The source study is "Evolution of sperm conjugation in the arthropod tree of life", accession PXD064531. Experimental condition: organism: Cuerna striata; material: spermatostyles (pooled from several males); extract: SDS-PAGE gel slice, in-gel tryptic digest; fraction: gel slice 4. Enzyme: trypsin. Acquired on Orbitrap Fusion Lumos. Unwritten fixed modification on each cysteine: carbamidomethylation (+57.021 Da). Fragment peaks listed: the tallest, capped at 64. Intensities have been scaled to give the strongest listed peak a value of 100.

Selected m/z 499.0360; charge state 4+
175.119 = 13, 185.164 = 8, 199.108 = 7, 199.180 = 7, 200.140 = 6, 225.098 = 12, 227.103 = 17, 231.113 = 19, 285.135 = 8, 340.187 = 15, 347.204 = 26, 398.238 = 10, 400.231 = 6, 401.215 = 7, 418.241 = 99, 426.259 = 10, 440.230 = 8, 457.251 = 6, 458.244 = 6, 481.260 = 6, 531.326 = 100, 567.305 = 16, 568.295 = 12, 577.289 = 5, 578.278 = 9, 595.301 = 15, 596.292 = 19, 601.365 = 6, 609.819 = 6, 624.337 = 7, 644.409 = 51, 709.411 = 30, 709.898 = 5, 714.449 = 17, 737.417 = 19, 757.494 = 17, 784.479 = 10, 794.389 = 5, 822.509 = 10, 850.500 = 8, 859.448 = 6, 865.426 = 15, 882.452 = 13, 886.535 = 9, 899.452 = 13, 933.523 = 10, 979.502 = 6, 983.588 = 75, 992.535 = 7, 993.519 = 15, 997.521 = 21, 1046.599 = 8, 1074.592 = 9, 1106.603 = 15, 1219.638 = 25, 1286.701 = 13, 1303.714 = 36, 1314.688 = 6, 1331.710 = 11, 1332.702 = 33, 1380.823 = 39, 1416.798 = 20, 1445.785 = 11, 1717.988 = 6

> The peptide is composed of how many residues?
18 amino acid residues.

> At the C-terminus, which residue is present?
Arginine (R)

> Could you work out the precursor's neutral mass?
The expression (m/z − 1.00728) × 4 evaluates to 1992.115 Da.

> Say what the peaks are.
{"175.12": "y1", "199.11": "PT internal", "200.14": "AK internal", "225.10": "SH internal", "227.10": "PE internal", "340.19": "PEI internal", "347.20": "y3", "398.24": "PTAK internal", "400.23": "y4-H2O", "401.22": "y4-NH3", "418.24": "y4", "458.24": "b4-H2O", "531.33": "y5", "595.30": "b5-H2O", "609.82": "b11-H2O++", "624.34": "PTAKPE internal", "644.41": "y6", "757.49": "y7", "794.39": "b7-NH3", "850.50": "y16-H2O++", "865.43": "b8-NH3", "882.45": "b8", "886.54": "y8", "983.59": "y9", "992.54": "b9-H2O", "993.52": "b9-NH3", "1331.71": "b12-H2O", "1332.70": "b12-NH3", "1380.82": "y13", "1445.79": "b13-NH3", "1717.99": "y16"}

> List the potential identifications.
- QFLSHPTAKPEILIATAR, 0.99

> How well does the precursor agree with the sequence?
Since the calculated m/z is 499.0362, the error works out to -0.4 ppm.